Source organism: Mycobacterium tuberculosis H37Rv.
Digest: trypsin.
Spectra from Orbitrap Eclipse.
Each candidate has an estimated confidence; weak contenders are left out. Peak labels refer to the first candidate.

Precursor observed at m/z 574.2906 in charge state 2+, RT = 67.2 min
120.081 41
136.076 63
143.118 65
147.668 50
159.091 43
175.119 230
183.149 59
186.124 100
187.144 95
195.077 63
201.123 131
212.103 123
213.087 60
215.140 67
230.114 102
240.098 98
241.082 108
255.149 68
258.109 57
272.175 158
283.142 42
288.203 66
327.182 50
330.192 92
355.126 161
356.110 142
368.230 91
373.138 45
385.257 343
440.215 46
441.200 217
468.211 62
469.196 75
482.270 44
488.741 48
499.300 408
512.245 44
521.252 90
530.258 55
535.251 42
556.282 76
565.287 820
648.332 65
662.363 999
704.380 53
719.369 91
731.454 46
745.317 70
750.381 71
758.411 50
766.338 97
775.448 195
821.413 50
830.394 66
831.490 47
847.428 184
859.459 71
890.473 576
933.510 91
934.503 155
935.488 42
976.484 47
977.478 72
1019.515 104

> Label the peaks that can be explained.
662.363 y5+ | 565.287 prec-H2O++ | 890.473 y7+ | 499.300 y4+ | 385.257 y3+ | 175.119 y1+ | 775.448 y6+ | 355.126 b3-H2O+ | 356.110 b3-NH3+ | 212.103 internal NP | 241.082 b2-NH3+ | 1019.515 y8+ | 230.114 a2+ | 240.098 b2-H2O+ | 368.230 y3-NH3+ | 469.196 b4-NH3+ | 745.317 b6-H2O+ | 288.203 y2+ | 136.076 imm(Y) | 468.211 b4-H2O+ | 258.109 b2+ | 373.138 b3+ | 482.270 y4-NH3+

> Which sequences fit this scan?
QEDIYNPLR
Chance of being right: 0.99
Probably mixed in: WIQALSEGSR, 2+, precursor 573.80. Ions: 535.251 y5+ | 648.332 y6+ | 719.369 y7+ | 847.428 y8+